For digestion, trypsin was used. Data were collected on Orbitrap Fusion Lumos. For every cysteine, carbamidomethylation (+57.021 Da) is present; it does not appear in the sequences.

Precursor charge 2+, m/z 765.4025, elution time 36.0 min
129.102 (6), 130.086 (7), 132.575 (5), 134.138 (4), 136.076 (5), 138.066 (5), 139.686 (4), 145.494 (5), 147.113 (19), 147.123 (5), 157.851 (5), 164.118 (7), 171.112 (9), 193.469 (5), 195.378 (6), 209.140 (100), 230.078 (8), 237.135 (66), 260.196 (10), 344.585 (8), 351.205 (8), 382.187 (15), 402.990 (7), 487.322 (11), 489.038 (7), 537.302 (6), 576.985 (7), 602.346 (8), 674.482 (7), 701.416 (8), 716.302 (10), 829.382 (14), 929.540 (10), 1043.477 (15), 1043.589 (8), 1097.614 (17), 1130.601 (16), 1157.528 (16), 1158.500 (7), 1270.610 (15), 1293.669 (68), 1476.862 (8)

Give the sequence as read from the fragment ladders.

The precursor sits at m/z 765.4025 with charge 2+, so the neutral mass is 1528.790 Da.

y-ion ladder, read starting at the C-terminus, from H2O plus a proton (19.018):
y1 147.113: +128.095 = K
y2 260.196: +113.083 = L/I
y4 487.322: +227.126 = perhaps A + R, or L/I + N, or Q + V (order unknown)
y5 602.346: +115.024 = D
y6 701.416: +99.070 = V
y 1130.601: +429.185 = a gap, not read here
y 1293.669: +163.068 = Y
Remainder from the last y ion to MH+: 236.13 = perhaps H + V (order unknown)

b series read N-terminus first; origin at a proton (1.007):
b2 237.135: +236.128 = perhaps H + V (order unknown)
b 716.302: +479.167 = a gap, not read here
b 829.382: +113.080 = L/I
b 1043.477: +214.095 = perhaps D + V (order unknown)
b 1157.528: +114.051 = N
b 1270.610: +113.082 = L/I
Difference between MH+ less water and the last b ion: 241.18 = perhaps K + L/I (order unknown)

b 716.302 plus y 1130.601 differs from the neutral mass plus two protons by 316.10 = a gap, not read here

Putting the steps together: [236.128]Y[316.10]LVDNLLK. This is not a full sequence. L is written for L/I.

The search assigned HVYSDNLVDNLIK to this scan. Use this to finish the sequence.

The gap of 236.128 is HV, calculated 236.127.
The gap of 316.10 is SDN, calculated 316.102.
Its calculated mass is 1528.789 Da, and the precursor gives 1528.790.

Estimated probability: 0.99
Peak assignments: y1 (147.113), y2 (260.196), y4 (487.322), y5 (602.346), y6 (701.416), y10 (1130.601), y11 (1293.669), b2 (237.135), b6 (716.302), b7 (829.382), b9 (1043.477), b10 (1157.528), b11 (1270.610), y1-18 (129.102), y1-17 (130.086), b3-18 (382.187), a2 (209.140), int DN (230.078), immonium Y (136.076)